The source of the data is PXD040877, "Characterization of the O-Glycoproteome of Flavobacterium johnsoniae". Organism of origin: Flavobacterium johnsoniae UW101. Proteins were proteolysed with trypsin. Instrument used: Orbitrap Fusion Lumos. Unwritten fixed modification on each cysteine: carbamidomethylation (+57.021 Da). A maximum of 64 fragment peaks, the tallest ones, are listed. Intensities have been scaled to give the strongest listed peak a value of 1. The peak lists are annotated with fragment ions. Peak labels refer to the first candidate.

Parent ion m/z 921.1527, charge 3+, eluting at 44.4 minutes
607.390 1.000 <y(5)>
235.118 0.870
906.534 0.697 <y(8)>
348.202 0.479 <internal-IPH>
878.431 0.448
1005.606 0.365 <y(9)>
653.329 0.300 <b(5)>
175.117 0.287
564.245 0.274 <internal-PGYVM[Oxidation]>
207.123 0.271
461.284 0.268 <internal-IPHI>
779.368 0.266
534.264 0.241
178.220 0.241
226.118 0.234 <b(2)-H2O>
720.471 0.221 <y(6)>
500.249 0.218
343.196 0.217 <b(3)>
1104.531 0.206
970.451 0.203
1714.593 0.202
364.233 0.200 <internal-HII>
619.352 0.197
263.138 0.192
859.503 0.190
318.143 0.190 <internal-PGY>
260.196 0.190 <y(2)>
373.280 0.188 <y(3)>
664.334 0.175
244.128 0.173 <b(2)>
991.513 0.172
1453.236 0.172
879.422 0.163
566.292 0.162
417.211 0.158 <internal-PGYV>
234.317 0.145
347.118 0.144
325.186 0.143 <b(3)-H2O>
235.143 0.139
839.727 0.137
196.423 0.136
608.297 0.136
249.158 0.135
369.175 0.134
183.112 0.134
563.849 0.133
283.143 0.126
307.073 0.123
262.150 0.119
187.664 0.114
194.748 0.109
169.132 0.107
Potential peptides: {"DKVYFPGYVM[Oxidation]IEANLVGEIPHIIK": "90%"}
Mods: oxidation on M10; Molecular formula: C130H201N29O35S; Theoretical neutral mass: 2760.4561 Da; Bonds covered: 9 of 23; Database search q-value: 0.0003; Organism: Flavobacterium johnsoniae; Precursor neutral mass: 2760.436 Da; Residues whose order the peaks leave open: D1-K2, Y4-F5, P6-L15, G17-E18, P20-H21, I23-K24